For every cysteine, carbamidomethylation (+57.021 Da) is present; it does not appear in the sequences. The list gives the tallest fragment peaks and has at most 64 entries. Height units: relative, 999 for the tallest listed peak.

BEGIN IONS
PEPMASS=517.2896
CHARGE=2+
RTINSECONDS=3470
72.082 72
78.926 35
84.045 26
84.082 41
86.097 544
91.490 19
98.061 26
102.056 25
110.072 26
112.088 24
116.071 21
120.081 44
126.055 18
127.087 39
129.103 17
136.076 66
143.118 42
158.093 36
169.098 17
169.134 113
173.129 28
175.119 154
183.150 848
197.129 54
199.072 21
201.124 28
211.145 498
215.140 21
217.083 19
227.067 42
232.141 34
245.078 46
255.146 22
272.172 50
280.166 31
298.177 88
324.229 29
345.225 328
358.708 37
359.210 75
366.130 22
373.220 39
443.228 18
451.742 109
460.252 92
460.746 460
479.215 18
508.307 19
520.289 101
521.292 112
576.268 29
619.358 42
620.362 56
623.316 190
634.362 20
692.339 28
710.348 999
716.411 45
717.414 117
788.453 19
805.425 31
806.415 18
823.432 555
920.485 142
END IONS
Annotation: 86.097 Imm-L/I | 112.088 Imm-R-NH3 | 136.076 Imm-Y | 158.093 y1-NH3 | 173.129 int. LS-CO | 175.119 y1 | 183.150 a2 | 201.124 int. LS | 211.145 b2 | 232.141 y2 | 280.166 int. PLS-H2O | 298.177 int. PLS | 324.229 b3 | 345.225 y3 | 366.130 int. SYD | 443.228 y4-NH3 | 451.742 y8-H2O^2+ | 460.252 y4 | 460.746 y8^2+ | 479.215 int. LSYD | 576.268 int. PLSYD | 623.316 y5 | 692.339 y6-H2O | 710.348 y6 | 805.425 y7-H2O | 823.432 y7 | 920.485 y8
Likeliest peptide: LPLSYDLGR (very strong)
Modified residues: none
Calculated mass: 1032.5604 Da
Mass error: +4.1 ppm
Explained intensity: 78%
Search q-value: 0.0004
Measured neutral mass: 1032.565 Da
Order not fixed by the main ion series: none

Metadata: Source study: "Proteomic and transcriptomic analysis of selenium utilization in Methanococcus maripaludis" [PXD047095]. Biological source: Methanococcus maripaludis. Proteins were subjected to digestion with trypsin. Data were collected with HCD fragmentation on Q Exactive.